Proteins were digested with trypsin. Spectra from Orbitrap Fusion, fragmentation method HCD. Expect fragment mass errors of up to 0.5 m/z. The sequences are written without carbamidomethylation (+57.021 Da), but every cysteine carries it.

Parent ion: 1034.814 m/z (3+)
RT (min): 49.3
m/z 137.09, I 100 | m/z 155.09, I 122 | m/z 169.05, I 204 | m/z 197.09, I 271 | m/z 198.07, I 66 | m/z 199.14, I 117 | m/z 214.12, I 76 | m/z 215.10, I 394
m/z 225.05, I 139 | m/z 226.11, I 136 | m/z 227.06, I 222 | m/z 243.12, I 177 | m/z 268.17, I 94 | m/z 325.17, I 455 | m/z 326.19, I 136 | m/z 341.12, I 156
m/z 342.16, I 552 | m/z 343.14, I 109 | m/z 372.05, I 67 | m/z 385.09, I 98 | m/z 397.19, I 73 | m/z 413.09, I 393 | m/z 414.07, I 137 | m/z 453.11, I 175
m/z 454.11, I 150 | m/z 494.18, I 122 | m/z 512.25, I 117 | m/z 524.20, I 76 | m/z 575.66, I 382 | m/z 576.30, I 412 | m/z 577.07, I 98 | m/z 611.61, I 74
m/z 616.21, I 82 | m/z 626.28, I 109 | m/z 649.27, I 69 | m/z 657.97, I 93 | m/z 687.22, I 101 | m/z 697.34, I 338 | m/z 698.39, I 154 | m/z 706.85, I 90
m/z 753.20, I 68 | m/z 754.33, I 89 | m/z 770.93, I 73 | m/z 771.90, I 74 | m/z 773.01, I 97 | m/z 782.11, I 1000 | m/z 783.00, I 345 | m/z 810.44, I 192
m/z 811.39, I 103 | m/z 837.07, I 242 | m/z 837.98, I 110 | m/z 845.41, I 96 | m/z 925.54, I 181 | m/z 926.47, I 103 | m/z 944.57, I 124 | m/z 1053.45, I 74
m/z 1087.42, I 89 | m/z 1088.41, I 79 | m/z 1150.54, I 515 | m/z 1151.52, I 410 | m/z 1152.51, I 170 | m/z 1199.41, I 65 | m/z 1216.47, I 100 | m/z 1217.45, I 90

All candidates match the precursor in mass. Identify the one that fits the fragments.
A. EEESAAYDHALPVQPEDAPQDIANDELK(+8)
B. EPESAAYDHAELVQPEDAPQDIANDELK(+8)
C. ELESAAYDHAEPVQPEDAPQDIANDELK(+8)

Select C (ELESAAYDHAEPVQPEDAPQDIANDELK(+8)). Matched fragment ions of the b and y series: 18 for A, 18 for B and 21 for C.

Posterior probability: 0.99
Annotated peaks:
ion	m/z
y1-H2O	137.09
y1	155.09
y3++	199.14
a2	215.10
b2-H2O	225.05
b2	243.12
y2	268.17
b3	372.05
y3	397.19
y4-H2O	494.18
y4	512.25
y10++	575.66
y11++	611.61
y5	626.28
y6	697.34
y6 M+1	698.39
b13++	706.85
b14++	770.93
y14-H2O++	773.01
y14++	782.11
y7	810.44
y7 M+1	811.39
y15-H2O++	837.07
y8	925.54
y8 M+1	926.47
y9	1053.45
b10	1087.42
y10	1150.54
y10 M+1	1151.52
b11	1216.47
b11 M+1	1217.45